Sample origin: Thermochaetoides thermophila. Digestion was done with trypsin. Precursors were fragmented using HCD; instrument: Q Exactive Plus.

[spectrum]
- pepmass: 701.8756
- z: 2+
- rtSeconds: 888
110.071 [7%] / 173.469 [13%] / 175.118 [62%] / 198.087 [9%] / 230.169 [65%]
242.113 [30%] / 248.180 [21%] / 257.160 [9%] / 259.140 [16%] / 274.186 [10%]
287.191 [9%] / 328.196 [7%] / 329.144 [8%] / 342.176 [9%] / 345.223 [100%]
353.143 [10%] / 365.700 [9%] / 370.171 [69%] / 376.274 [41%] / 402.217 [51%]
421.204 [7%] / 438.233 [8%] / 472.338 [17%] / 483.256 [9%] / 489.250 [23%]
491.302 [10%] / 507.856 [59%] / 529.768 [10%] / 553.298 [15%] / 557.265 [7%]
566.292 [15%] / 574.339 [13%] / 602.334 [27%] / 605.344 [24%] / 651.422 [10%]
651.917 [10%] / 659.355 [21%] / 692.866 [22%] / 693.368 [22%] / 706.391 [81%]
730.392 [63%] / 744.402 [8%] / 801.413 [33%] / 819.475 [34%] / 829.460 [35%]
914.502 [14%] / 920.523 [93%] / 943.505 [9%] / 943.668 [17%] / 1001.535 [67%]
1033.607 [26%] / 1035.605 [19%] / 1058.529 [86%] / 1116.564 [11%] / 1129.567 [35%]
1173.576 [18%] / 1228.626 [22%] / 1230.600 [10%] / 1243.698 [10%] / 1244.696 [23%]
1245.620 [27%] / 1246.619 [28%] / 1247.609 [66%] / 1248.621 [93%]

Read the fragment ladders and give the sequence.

Precursor (2+) at m/z 701.8756: neutral mass 1401.737 Da.

y series, read from the C-terminus, starting from water plus a proton (19.018):
y1 175.118: +156.100 = R
y2 274.186: +99.068 = V
y3 345.223: +71.037 = A
y(n) 744.402: +399.179 = residues not identified by this step
y(n) 801.413: +57.011 = G
y(n) 914.502: +113.089 = L/I
y(n) 1001.535: +87.033 = S
y(n) 1116.564: +115.029 = D
Subtracting the last y ion from MH+: 286.18 = G with the terminal +229.16

b ions: N-terminus first, starting mass one proton (1.007):
b1 287.191: +286.184 = G with the terminal +229.16
b2 402.217: +115.026 = D
b3 489.250: +87.033 = S
b4 602.334: +113.084 = L/I
b5 659.355: +57.021 = G
b6 730.392: +71.037 = A
b7 829.460: +99.068 = V
b8 943.505: +114.045 = N
b9 1058.529: +115.024 = D
b10 1129.567: +71.038 = A
b11 1228.626: +99.059 = V
Remainder from the last b ion to MH+ minus water: 156.11 = R

The sequence assigned to this spectrum is [TMT6plex]-GDSIGAVNDAVR, and its computed mass is 1401.741 Da. These steps cannot tell L from I.

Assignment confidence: very strong
Fragment assignments:
m/z 175.118: y1
m/z 274.186: y2
m/z 345.223: y3
m/z 744.402: y7
m/z 801.413: y8
m/z 914.502: y9
m/z 1001.535: y10
m/z 1116.564: y11
m/z 287.191: b1
m/z 402.217: b2
m/z 489.250: b3
m/z 602.334: b4
m/z 659.355: b5
m/z 730.392: b6
m/z 829.460: b7
m/z 943.505: b8
m/z 1058.529: b9
m/z 1129.567: b10
m/z 1228.626: b11
m/z 257.160: y2-NH3
m/z 328.196: y3-NH3
m/z 557.265: y5-NH3
m/z 574.339: a4
m/z 692.866: p-H2O^2+
m/z 693.368: p-NH3^2+
m/z 329.144: internal-VND
m/z 342.176: internal-GAVN
m/z 230.169: intact tag